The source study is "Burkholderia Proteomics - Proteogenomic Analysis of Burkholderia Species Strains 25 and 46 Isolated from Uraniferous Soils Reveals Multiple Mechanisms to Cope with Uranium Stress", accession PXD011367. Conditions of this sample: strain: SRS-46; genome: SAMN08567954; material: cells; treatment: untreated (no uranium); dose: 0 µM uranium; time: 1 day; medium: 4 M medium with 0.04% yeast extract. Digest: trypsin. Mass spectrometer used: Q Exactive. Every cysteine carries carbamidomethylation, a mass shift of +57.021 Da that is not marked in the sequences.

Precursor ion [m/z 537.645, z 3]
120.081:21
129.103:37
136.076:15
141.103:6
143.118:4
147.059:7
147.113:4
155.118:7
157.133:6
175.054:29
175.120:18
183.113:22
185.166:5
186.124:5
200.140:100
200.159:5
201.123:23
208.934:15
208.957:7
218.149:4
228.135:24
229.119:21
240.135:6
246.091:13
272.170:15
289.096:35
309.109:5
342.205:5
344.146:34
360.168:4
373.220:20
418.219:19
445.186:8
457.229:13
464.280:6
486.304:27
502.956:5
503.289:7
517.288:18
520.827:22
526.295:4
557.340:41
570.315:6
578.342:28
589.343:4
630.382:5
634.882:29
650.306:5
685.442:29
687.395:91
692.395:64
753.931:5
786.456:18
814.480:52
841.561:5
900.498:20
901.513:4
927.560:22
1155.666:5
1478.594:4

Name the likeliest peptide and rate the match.
NIDLDLLEKAITPR
Reliability: very strong

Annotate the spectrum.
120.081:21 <?>
129.103:37 <?>
136.076:15 <?>
141.103:6 <?>
143.118:4 <?>
147.059:7 <?>
147.113:4 <?>
155.118:7 <?>
157.133:6 <?>
175.054:29 <?>
175.120:18 <y1>
183.113:22 <?>
185.166:5 <?>
186.124:5 <?>
200.140:100 <a2>
200.159:5 <?>
201.123:23 <int(ID-CO)>
208.934:15 <?>
208.957:7 <?>
218.149:4 <?>
228.135:24 <b2>
229.119:21 <int(ID)>
240.135:6 <?>
246.091:13 <?>
272.170:15 <y2>
289.096:35 <?>
309.109:5 <?>
342.205:5 <int(IDL)>
344.146:34 <int(DLD)>
360.168:4 <?>
373.220:20 <y3>
418.219:19 <?>
445.186:8 <?>
457.229:13 <int(IDLD)>
464.280:6 <y8++>
486.304:27 <y4>
502.956:5 <?>
503.289:7 <?>
517.288:18 <?>
520.827:22 <y9++>
526.295:4 <?>
557.340:41 <y5>
570.315:6 <?>
578.342:28 <y10++>
589.343:4 <?>
630.382:5 <?>
634.882:29 <y11++>
650.306:5 <?>
685.442:29 <y6>
687.395:91 <?>
692.395:64 <y12++>
753.931:5 <?>
786.456:18 <?>
814.480:52 <y7>
841.561:5 <?>
900.498:20 <?>
901.513:4 <?>
927.560:22 <y8>
1155.666:5 <y10>
1478.594:4 <?>

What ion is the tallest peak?
The ion at m/z 200.140 is a2, corresponding to the first 2 residues (NI), charge 1+, minus CO.

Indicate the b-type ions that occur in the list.
b2.